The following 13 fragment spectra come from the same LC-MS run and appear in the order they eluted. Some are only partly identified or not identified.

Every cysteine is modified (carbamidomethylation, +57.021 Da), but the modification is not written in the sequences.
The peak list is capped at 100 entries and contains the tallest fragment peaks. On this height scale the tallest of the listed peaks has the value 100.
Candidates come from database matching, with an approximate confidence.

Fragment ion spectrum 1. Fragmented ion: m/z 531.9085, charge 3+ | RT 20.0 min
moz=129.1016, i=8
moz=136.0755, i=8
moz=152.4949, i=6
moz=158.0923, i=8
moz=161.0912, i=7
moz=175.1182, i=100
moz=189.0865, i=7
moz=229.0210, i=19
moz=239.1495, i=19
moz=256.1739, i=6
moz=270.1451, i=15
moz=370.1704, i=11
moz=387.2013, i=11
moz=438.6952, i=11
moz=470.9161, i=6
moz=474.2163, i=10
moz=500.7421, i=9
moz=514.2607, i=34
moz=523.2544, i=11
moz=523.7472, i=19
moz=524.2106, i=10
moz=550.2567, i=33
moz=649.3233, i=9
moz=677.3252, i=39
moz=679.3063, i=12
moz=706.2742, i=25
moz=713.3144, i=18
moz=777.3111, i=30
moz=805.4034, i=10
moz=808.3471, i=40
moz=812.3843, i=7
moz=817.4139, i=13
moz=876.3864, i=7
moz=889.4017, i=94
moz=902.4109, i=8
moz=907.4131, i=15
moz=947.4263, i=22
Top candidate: [Acetyl]-MEAAFGQVAGSACPR, fairly high
Theoretical neutral mass: 1592.7075 Da
Matched intensity: 23%
Bond coverage: 4 of 14
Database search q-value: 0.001
Protein's organism: Homo sapiens
Marked peaks:
- 175.1182: y1
- 777.3111: b7
- 947.4263: b9
- 158.0923: y1-NH3
- 876.3864: b8

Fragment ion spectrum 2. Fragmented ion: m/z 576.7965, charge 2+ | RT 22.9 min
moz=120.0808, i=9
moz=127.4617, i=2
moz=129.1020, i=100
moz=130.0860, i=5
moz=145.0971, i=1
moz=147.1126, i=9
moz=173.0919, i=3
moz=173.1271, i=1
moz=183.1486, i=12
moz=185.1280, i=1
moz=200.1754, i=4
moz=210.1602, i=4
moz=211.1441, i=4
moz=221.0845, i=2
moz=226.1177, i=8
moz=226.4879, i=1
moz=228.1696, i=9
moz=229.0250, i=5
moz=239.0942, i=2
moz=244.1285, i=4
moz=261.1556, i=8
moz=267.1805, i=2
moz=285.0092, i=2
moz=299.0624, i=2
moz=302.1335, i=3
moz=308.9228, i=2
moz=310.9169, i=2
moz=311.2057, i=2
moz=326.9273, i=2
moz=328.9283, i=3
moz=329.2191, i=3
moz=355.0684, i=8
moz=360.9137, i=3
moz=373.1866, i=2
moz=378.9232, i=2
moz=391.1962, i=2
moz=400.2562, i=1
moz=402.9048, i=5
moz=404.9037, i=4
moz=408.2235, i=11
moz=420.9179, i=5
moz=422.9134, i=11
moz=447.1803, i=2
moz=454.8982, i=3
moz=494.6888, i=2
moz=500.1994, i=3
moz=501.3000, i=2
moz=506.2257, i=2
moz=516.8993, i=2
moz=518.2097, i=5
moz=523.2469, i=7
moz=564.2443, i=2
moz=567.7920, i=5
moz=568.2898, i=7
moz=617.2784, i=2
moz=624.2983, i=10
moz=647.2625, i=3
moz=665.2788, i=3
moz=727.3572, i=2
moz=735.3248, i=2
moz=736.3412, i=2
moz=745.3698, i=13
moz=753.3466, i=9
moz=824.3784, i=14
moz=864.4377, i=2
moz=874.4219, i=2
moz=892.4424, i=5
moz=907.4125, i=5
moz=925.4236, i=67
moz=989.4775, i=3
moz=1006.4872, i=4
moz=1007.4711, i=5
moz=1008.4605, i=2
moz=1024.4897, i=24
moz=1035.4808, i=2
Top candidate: KVTAETDFNK, high
Theoretical neutral mass: 1151.5823 Da
Matched intensity: 75%
Bond coverage: 9 of 9
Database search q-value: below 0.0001
Protein's organism: Homo sapiens
Marked peaks:
- 129.1020: y1-H2O
- 925.4236: y8
- 1024.4897: y9
- 824.3784: y7
- 745.3698: b7
- 408.2235: y3
- 624.2983: y5
- 120.0808: immonium F
- 147.1126: y1
- 228.1696: b2
- 753.3466: y6
- 261.1556: y2
- 568.2898: parent-NH3^2
- 523.2469: y4
- 892.4424: b8
- 907.4125: y8-H2O
- 130.0860: y1-NH3
- 567.7920: parent-H2O^2
- 1007.4711: y9-NH3
- 1006.4872: b9
- 244.1285: y2-NH3
- 200.1754: a2
- 211.1441: b2-NH3
- 210.1602: b2-H2O
- 329.2191: b3
- 302.1335: internal TAE
- 173.0919: internal TA
- 874.4219: b8-H2O
- 727.3572: b7-H2O
- 391.1962: y3-NH3
- 311.2057: b3-H2O
- 735.3248: y6-H2O
- 373.1866: b7^2
- 506.2257: y4-NH3
- 145.0971: internal TA-CO
- 400.2562: b4

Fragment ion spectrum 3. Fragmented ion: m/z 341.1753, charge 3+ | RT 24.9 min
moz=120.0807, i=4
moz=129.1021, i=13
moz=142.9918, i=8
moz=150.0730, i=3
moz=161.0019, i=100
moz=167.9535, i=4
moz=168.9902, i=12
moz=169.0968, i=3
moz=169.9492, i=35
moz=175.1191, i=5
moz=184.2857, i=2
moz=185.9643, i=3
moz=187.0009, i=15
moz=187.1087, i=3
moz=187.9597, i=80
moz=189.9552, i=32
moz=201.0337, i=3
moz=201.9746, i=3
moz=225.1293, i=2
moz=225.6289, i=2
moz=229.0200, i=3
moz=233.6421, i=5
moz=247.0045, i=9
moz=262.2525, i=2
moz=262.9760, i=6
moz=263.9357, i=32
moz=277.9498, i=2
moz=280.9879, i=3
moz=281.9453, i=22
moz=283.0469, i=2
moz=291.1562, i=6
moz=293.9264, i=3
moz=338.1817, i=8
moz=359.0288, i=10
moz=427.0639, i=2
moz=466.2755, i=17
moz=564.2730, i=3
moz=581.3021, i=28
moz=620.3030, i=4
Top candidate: SHLKDHER, medium
Marked peaks:
- 581.3021: b5
- 466.2755: b4
- 338.1817: b3
- 291.1562: b5^2
- 233.6421: b4^2
- 175.1191: y1
- 564.2730: b5-NH3
- 225.1293: b4-NH3^2

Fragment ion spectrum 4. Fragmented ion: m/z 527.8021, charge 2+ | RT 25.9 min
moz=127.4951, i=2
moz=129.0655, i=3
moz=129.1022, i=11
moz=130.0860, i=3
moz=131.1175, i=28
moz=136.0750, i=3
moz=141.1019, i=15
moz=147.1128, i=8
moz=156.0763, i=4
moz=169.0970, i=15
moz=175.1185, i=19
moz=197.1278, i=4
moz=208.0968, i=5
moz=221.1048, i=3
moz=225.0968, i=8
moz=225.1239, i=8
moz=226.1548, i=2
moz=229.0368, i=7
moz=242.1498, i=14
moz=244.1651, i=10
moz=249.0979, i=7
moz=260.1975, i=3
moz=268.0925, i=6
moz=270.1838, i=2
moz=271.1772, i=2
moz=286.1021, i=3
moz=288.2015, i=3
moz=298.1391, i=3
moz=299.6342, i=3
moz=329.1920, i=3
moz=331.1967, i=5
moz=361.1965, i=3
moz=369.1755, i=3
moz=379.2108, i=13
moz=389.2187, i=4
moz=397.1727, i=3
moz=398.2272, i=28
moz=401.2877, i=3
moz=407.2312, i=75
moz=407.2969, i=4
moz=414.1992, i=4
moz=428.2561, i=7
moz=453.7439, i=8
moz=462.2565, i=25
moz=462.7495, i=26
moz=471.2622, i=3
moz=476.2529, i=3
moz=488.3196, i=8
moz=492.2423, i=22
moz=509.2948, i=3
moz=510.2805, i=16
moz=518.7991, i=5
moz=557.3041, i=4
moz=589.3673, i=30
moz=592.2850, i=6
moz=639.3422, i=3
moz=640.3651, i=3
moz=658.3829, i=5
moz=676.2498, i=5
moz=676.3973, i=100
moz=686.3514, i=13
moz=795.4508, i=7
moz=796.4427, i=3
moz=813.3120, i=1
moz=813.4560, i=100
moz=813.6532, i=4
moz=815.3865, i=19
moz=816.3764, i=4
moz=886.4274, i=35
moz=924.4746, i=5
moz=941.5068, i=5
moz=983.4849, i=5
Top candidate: LQHSTSILR, high
Theoretical neutral mass: 1053.5931 Da
Matched intensity: 59%
Bond coverage: 8 of 8
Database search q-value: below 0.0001
Protein's organism: Homo sapiens
Marked peaks:
- 676.3973: y6
- 813.4560: y7
- 407.2312: y7^2
- 589.3673: y5
- 398.2272: y7-H2O^2
- 462.7495: y8-NH3^2
- 462.2565: y8-H2O^2
- 175.1185: y1
- 242.1498: b2
- 379.2108: b3
- 225.1239: b2-NH3
- 225.0968: internal HS
- 488.3196: y4
- 795.4508: y7-H2O
- 518.7991: parent-H2O^2
- 658.3829: y6-H2O
- 941.5068: y8
- 471.2622: y8^2
- 361.1965: b3-H2O
- 288.2015: y2
- 401.2877: y3
- 271.1772: y2-NH3
Probably co-isolated: APAEEEVGPR [z=2] - b2 169.0970, y3 329.1920, b4 369.1755, y5 557.3041, y7 815.3865, y8 886.4274, y9 983.4849

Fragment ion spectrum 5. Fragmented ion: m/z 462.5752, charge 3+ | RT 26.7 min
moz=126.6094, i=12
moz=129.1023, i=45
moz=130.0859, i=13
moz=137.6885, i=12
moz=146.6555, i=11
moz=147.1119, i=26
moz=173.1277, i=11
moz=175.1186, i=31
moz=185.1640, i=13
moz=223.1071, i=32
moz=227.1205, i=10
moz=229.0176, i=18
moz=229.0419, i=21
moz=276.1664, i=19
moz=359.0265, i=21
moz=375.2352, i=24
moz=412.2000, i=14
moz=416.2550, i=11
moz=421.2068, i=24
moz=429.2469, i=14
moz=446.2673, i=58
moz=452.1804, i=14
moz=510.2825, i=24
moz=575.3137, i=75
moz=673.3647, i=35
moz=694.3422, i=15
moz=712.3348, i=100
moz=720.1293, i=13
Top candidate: RPAGGASDVEAVTR, high
Theoretical neutral mass: 1384.7059 Da
Matched intensity: 48%
Bond coverage: 7 of 13
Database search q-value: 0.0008
Protein's organism: Homo sapiens
Marked peaks:
- 712.3348: b8
- 575.3137: y5
- 446.2673: y4
- 175.1186: y1
- 375.2352: y3
- 510.2825: b6
- 276.1664: y2
- 429.2469: y4-NH3

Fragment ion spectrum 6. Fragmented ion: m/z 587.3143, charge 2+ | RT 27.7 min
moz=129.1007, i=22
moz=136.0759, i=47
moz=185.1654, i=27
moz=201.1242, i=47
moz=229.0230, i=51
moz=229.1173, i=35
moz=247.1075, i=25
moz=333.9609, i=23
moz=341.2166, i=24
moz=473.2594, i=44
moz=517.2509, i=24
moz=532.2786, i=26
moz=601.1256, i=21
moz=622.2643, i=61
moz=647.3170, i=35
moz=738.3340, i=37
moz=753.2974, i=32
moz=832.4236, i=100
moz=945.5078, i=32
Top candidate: DLLGKDQTQR, fairly high
Theoretical neutral mass: 1172.6149 Da
Matched intensity: 45%
Bond coverage: 4 of 9
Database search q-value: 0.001
Protein's organism: Homo sapiens
Marked peaks:
- 832.4236: y7
- 201.1242: a2
- 473.2594: y8^2
- 229.1173: b2
- 647.3170: y5
- 945.5078: y8
- 532.2786: y4

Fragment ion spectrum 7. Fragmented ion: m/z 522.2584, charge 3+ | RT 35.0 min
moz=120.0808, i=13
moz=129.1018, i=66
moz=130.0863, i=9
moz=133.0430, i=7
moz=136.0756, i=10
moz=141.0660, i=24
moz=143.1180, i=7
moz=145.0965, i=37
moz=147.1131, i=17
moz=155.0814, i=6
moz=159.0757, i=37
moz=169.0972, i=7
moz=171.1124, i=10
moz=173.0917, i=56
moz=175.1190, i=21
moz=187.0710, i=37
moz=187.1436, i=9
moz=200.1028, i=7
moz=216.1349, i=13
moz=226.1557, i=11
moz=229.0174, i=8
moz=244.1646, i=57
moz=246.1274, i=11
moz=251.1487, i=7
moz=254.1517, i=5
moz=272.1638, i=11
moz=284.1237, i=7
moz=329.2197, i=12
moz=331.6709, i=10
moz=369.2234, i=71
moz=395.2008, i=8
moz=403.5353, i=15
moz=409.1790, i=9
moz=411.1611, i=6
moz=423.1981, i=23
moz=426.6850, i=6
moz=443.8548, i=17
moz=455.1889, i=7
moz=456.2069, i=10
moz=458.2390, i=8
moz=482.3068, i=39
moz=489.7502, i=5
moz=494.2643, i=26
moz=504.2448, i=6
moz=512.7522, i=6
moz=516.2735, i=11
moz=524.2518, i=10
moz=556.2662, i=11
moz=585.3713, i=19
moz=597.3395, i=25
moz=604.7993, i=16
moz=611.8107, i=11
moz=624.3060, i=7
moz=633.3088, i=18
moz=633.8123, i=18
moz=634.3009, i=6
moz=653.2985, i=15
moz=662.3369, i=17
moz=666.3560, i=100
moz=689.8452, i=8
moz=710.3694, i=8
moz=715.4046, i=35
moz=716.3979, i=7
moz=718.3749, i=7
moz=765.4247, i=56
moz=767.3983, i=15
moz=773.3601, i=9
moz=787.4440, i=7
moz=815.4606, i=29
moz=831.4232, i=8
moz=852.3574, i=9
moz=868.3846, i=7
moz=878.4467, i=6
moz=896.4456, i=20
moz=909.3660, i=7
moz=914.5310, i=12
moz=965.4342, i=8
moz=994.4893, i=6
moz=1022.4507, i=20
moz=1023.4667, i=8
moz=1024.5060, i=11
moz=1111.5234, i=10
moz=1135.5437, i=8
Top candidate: GELGPSQEGSEHIPK, high
Theoretical neutral mass: 1563.7529 Da
Matched intensity: 30%
Bond coverage: 10 of 14
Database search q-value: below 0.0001
Protein's organism: Homo sapiens
Marked peaks:
- 129.1018: y1-H2O
- 244.1646: y2
- 187.0710: b2
- 159.0757: a2
- 896.4456: y8
- 633.8123: y12^2 iso1
- 633.3088: y12^2
- 147.1131: y1
- 604.7993: y11^2
- 767.3983: y7
- 556.2662: y10^2
- 226.1557: y2-H2O
- 272.1638: a3
- 1024.5060: y9
- 1111.5234: y10
- 130.0863: y1-NH3
- 689.8452: y13^2
- 710.3694: y6
- 624.3060: y12-H2O^2
- 504.2448: y9-NH3^2
- 878.4467: y8-H2O
- 411.1611: internal GSEH
- 512.7522: y9^2

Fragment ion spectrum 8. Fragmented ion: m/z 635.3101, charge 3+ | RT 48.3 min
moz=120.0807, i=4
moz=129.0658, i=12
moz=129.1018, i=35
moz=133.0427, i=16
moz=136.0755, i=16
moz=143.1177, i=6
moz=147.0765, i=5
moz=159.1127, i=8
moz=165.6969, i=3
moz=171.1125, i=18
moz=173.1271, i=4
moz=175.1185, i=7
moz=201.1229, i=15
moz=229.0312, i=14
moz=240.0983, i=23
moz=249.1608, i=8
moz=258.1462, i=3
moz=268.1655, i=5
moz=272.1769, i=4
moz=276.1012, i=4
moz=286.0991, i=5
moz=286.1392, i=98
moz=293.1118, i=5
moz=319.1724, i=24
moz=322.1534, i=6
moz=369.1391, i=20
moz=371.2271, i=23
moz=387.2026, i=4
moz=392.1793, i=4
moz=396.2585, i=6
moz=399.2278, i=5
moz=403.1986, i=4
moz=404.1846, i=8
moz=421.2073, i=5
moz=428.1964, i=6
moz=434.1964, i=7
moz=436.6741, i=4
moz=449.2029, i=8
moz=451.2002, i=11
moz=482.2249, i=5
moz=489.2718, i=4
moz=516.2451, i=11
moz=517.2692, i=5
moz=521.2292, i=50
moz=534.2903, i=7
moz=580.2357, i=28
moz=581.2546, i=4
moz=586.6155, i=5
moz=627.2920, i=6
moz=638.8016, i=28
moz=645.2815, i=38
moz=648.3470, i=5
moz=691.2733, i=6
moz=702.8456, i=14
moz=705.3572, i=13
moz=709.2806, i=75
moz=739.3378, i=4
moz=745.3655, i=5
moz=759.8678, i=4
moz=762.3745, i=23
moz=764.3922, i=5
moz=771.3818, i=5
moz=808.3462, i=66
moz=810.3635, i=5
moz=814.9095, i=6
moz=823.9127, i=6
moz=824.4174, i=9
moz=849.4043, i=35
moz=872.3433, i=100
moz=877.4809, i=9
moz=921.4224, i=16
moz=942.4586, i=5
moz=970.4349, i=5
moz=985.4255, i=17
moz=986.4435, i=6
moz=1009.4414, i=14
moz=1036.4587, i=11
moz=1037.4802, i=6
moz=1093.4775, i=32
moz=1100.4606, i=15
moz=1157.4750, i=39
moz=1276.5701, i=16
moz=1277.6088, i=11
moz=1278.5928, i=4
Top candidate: EQELKPGLCSGALSDSGR, high
Theoretical neutral mass: 1902.9105 Da
Matched intensity: 29%
Bond coverage: 11 of 17
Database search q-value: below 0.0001
Protein's organism: Homo sapiens
Marked peaks:
- 521.2292: y5
- 849.4043: y9
- 638.8016: y13^2
- 319.1724: y3
- 371.2271: internal ELK
- 762.3745: y8
- 240.0983: b2-H2O
- 369.1391: b3-H2O
- 133.0427: immonium C(cam)
- 702.8456: y14^2
- 1009.4414: y10
- 705.3572: y7
- 824.4174: y16^2 iso1
- 877.4809: b8-H2O
- 175.1185: y1
- 434.1964: y4
- 627.2920: b12-NH3^2
- 823.9127: y16^2
- 428.1964: internal PGLC
- 396.2585: internal LKPG
- 814.9095: y16-H2O^2
- 268.1655: internal PGL
- 764.3922: b7-H2O
- 482.2249: b4-H2O
Probably co-isolated: LGDLYEEEM[Oxidation]R [z=2] - b2 171.1125, b3 286.1392, y2 322.1534, y4 580.2357, y5 709.2806, y6 872.3433, y7 985.4255, y8 1100.4606, y9 1157.4750

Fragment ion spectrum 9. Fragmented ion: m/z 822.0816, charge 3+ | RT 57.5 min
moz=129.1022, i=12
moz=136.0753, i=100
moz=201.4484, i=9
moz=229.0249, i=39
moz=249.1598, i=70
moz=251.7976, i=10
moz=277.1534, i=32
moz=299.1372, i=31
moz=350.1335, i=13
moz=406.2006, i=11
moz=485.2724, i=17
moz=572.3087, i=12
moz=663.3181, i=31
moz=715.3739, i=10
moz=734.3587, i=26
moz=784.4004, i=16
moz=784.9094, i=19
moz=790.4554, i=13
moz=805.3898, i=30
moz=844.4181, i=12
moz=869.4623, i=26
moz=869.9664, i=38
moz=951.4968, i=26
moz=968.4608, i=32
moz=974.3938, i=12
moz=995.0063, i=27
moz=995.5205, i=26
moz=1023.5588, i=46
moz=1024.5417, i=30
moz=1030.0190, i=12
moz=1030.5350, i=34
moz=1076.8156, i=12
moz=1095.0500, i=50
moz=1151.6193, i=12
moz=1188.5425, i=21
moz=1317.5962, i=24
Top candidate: YLEASYGLGQGSSKPASPVSPSGPK, fairly high
Theoretical neutral mass: 2463.2282 Da
Matched intensity: 46%
Bond coverage: 9 of 24
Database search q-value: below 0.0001
Protein's organism: Homo sapiens
Marked peaks:
- 136.0753: immonium Y
- 249.1598: a2
- 1023.5588: y11
- 869.9664: y19^2 iso1
- 277.1534: b2
- 805.3898: b16^2
- 869.4623: y19^2
- 485.2724: y5
- 784.4004: y17^2
- 1030.0190: y22^2
- 572.3087: y6
- 1151.6193: y12
- 129.1022: y1-H2O
- 406.2006: b3

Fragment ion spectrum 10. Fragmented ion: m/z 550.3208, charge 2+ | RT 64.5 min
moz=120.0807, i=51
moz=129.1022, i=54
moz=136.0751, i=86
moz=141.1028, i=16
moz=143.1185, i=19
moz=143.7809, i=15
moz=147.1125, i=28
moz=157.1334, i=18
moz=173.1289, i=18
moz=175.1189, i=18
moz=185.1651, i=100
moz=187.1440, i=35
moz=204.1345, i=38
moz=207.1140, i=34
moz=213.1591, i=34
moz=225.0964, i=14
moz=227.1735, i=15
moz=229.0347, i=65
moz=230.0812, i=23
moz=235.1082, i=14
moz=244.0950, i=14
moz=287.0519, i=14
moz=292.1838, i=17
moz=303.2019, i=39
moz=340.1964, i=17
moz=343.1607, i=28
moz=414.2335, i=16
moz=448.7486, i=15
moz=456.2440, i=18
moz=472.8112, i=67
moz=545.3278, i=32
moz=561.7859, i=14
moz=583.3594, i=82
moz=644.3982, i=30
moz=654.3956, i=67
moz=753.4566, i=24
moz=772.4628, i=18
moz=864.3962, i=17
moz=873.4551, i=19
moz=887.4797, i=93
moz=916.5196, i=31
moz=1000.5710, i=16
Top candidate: VLDQVLEVGK, high
Theoretical neutral mass: 1098.6285 Da
Matched intensity: 38%
Bond coverage: 7 of 9
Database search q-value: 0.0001
Protein's organism: Homo sapiens
Marked peaks:
- 185.1651: a2
- 887.4797: y8
- 129.1022: y1-H2O
- 303.2019: y3
- 204.1345: y2
- 213.1591: b2
- 545.3278: y5
- 644.3982: y6
- 343.1607: internal DQV
- 147.1125: y1
- 456.2440: b4
- 1000.5710: y9
- 414.2335: y4-H2O

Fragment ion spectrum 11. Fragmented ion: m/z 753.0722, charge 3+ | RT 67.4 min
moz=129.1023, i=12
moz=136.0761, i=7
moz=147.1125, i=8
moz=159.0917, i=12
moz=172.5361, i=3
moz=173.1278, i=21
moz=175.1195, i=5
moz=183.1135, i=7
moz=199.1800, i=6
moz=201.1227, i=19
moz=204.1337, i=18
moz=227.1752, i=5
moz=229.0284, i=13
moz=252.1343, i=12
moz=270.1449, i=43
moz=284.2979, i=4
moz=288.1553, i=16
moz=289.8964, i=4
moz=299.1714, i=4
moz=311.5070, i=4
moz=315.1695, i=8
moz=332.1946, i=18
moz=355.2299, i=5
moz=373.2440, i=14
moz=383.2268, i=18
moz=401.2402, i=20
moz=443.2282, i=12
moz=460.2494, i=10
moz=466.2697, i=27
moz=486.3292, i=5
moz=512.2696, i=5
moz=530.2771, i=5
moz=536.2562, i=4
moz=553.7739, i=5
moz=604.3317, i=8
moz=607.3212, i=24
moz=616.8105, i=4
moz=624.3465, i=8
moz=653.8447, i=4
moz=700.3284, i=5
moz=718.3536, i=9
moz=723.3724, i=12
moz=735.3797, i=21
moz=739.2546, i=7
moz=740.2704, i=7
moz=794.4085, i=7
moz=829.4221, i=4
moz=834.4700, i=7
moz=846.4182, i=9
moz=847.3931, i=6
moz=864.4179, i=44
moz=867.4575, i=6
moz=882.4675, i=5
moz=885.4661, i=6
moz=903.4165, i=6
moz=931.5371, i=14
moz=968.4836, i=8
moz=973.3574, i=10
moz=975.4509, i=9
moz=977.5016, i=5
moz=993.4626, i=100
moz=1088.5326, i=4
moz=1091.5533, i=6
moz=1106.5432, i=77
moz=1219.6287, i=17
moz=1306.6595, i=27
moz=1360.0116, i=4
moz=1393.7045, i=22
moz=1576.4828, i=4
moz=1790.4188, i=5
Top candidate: KSTSSIPPSPLACPPISAPPPR, fairly high
Theoretical neutral mass: 2256.1936 Da
Matched intensity: 14%
Bond coverage: 9 of 21
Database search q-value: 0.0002
Protein's organism: Homo sapiens
Marked peaks:
- 466.2697: y4
- 607.3212: y6-NH3
- 931.5371: y9
- 159.0917: b3^2
- 604.3317: b6
- 624.3465: y6
- 834.4700: y8
- 1091.5533: y10
- 867.4575: b9-H2O
- 885.4661: b9
- 175.1195: y1
- 299.1714: b3-H2O
Probably co-isolated: ISSLLEEQFQQGK [z=2] - y1 147.1125, b2 201.1227, y2 204.1337, b3 288.1553, y3 332.1946, b4 401.2402, y4 460.2494, y6 735.3797, y7 864.4179, y8 993.4626, y9 1106.5432, y10 1219.6287, y11 1306.6595

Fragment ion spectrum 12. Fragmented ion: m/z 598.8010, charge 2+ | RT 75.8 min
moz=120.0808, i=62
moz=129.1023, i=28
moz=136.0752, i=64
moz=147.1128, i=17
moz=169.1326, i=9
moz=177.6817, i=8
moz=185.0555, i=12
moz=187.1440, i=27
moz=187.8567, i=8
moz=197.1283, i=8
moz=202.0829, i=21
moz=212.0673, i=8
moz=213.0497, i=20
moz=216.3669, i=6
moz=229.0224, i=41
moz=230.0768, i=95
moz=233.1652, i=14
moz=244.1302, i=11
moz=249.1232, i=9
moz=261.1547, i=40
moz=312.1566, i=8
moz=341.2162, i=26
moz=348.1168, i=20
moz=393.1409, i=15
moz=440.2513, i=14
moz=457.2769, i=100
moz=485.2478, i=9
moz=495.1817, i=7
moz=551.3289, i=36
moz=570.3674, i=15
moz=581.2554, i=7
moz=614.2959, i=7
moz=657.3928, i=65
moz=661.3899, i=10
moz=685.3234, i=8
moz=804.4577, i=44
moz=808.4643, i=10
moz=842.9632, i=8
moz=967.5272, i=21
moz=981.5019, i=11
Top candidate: DNYFSLPVNK, high
Theoretical neutral mass: 1195.5873 Da
Matched intensity: 68%
Bond coverage: 6 of 9
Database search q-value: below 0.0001
Protein's organism: Homo sapiens
Marked peaks:
- 457.2769: y4
- 230.0768: b2
- 657.3928: y6
- 136.0752: immonium Y
- 120.0808: immonium F
- 804.4577: y7
- 261.1547: y2
- 129.1023: y1-H2O
- 202.0829: a2
- 967.5272: y8
- 213.0497: b2-NH3
- 147.1128: y1
- 393.1409: b3
- 440.2513: y4-NH3
- 244.1302: y2-NH3
- 169.1326: internal PV-CO
- 197.1283: internal PV
- 212.0673: b2-H2O

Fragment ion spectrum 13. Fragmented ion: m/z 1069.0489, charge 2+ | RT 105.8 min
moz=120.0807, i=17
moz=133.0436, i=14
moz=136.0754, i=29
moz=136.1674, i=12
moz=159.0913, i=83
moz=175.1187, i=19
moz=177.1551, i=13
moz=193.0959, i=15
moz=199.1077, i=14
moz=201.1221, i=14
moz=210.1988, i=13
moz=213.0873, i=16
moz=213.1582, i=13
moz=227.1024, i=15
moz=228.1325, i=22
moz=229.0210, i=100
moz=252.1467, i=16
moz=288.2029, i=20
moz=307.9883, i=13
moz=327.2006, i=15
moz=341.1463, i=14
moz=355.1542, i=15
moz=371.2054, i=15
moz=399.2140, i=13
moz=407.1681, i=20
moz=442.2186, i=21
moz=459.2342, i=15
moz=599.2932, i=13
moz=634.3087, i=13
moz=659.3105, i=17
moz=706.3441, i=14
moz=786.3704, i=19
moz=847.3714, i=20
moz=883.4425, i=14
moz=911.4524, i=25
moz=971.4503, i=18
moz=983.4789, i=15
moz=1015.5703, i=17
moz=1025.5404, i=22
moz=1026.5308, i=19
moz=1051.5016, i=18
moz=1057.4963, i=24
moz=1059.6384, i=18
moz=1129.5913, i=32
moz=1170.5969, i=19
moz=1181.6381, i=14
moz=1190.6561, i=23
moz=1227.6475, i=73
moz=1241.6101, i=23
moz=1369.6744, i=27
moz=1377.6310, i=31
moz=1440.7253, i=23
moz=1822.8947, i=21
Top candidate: VQGVAELAQALAAEGYYDIR, fairly high
Theoretical neutral mass: 2136.0851 Da
Matched intensity: 19%
Bond coverage: 9 of 19
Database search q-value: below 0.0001
Protein's organism: Homo sapiens
Marked peaks:
- 136.0754: immonium Y
- 1369.6744: y12
- 1057.4963: y9
- 1241.6101: y11
- 1440.7253: y13
- 228.1325: b2
- 288.2029: y2
- 786.3704: y6
- 1170.5969: y10
- 175.1187: y1

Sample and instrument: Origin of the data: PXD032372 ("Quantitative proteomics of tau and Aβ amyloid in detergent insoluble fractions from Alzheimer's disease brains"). Material from Homo sapiens was analysed. Sample conditions: material: frontal cortex; clinical group: Alzheimer's disease. Proteins were cut into peptides with trypsin. The instrument was Orbitrap Eclipse, and the fragmentation method was HCD.